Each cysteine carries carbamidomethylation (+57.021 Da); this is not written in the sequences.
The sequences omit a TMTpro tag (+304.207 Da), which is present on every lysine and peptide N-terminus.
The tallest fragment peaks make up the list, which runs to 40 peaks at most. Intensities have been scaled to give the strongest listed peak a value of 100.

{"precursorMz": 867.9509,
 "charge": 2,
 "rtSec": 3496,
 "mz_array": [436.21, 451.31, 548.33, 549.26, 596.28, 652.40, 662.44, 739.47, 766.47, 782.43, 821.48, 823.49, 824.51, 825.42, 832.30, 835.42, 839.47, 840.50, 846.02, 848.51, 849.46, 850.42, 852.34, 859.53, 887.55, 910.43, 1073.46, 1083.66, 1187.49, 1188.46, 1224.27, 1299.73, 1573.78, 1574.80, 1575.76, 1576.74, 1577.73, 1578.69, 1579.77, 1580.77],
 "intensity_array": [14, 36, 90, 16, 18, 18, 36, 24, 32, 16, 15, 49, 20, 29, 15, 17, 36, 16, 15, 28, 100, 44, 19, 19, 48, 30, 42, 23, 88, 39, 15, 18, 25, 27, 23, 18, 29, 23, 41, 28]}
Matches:
  MCWQYNPK, almost certain, 99%
PTMs: only the fixed ones | Molecular formula: C66[13C]14H121N15[15N]4O19S2 | Mass error: -0.4 ppm
Interpreted peaks:
ion	m/z
y2+	548.33
b6+	1187.49
b5+	1073.46
b6+ 13C	1188.46
y3+	662.44
y1+	451.31
b4+	910.43
y4+	825.42
b2+	596.28
y7+	1299.73
y2+ 13C	549.26
b3+	782.43
b1+	436.21

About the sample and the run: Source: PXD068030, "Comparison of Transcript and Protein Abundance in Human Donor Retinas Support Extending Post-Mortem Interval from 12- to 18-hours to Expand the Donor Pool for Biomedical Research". Sample from Homo sapiens. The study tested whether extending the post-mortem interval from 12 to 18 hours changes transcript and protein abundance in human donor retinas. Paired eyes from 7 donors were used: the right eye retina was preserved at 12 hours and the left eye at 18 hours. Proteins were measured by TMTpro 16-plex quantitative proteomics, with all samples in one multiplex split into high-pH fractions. The protein sample was treated with trypsin for digestion. MS2 spectra: CID, acquired on Orbitrap Eclipse. MS2 resolution: low (0.5 m/z tolerance).